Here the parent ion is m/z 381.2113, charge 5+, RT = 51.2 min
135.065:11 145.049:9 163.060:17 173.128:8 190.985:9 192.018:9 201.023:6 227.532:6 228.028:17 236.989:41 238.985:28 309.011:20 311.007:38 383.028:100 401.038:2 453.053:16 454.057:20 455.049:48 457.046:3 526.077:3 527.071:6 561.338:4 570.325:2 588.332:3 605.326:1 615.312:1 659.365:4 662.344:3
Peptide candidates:
  KALEQLNGFELAGRPMK, probability 0.60
Measured neutral mass: 1901.020 Da
Ion assignments: 659.365 is y6 | 588.332 is y5 | 570.325 is b5

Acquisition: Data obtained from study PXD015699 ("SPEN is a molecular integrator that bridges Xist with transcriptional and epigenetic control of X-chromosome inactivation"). The origin of the sample is Mus musculus. The sample: material: nuclear extract; extract: GFP-trap immunoprecipitate. The proteins had been digested by trypsin. Which instrument and fragmentation? Q Exactive HF-X and HCD.